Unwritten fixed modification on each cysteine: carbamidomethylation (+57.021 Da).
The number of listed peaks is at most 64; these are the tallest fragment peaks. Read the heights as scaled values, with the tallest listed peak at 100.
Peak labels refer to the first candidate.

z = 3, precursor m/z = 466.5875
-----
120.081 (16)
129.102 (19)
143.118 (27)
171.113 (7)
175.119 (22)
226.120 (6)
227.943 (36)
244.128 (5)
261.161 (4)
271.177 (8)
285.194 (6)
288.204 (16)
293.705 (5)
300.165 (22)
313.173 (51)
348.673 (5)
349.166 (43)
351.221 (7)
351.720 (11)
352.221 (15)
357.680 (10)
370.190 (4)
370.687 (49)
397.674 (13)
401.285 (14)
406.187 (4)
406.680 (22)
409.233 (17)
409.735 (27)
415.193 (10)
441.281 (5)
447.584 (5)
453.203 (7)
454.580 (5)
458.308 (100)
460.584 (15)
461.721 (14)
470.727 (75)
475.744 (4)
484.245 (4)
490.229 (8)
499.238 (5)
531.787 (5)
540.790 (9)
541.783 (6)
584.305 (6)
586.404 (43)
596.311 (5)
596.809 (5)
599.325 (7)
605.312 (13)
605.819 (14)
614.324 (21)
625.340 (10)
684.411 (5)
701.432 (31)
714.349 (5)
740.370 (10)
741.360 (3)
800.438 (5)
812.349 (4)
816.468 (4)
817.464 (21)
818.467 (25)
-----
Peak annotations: 458.308 y_4 | 470.727 b_8(2+) | 586.404 y_5 | 701.432 y_6 | 143.118 a_2 | 175.119 y_1 | 614.324 y_10(2+) | 288.204 y_2 | 120.081 imm(F) | 460.584 p-H2O(3+) | 461.721 b_8-H2O(2+) | 401.285 y_3 | 540.790 y_9(2+) | 271.177 y_2-NH3 | 490.229 b_9-H2O(2+) | 351.221 y_6(2+) | 171.113 b_2 | 285.194 y_5-NH3(2+) | 499.238 b_9(2+) | 531.787 y_9-H2O(2+) | 244.128 internal DK | 684.411 y_6-NH3 | 441.281 y_4-NH3 | 293.705 y_5(2+) | 812.349 b_7 | 484.245 y_8(2+) | 261.161 internal LF
Call: GLFIIDDKGILR with a calcium ion in place of two protons (+37.947 Da); the site is not settled
Estimated confidence: strong

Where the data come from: The study's record names Mus musculus and Heterocephalus glaber. The study asks how naked mole-rat hearts handle glycogen under anoxia and whether amylase protein is present in naked mole-rat and mouse organs. Heart, liver and brain homogenates from both species were separated by SDS-PAGE, and bands in the expected amylase size ranges were excised and analysed by proteomics to verify amylase. Experimental condition: extract: in-gel tryptic digest. Digestion of the proteins employed trypsin. The instrument in this experiment was Orbitrap Exploris 480; ions were fragmented by HCD.